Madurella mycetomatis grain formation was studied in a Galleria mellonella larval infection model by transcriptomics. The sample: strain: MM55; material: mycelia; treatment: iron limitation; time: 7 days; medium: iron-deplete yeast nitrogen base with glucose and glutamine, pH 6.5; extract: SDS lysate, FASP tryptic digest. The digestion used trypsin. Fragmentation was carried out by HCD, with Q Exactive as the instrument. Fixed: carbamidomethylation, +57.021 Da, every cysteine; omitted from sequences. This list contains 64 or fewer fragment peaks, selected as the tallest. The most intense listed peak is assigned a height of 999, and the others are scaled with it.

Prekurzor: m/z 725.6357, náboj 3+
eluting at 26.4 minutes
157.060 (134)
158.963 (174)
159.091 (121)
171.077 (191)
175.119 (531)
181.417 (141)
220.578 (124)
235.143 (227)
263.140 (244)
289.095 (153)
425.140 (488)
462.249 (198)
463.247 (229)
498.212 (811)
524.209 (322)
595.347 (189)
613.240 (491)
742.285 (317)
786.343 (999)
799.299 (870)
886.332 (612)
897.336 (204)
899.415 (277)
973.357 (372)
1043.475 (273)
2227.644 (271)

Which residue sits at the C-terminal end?
Arginine, i.e. R.

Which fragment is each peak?
- 175.12: y(1)
- 498.21: y(3)
- 613.24: y(4)
- 742.29: y(5)
- 799.30: y(6)
- 886.33: y(7)
- 973.36: y(8)
- 263.14: b(2)
- 786.34: b(7)
- 899.42: b(8)
- 235.14: a(2)
- 425.14: int HGDD

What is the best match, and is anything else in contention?
YVVHGDDITSDSSGEDCYR (99%)

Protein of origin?
ethanolamine-phosphate cytidylyltransferase (MMYC01_209151, A0A175VSM3), residues 106 to 124.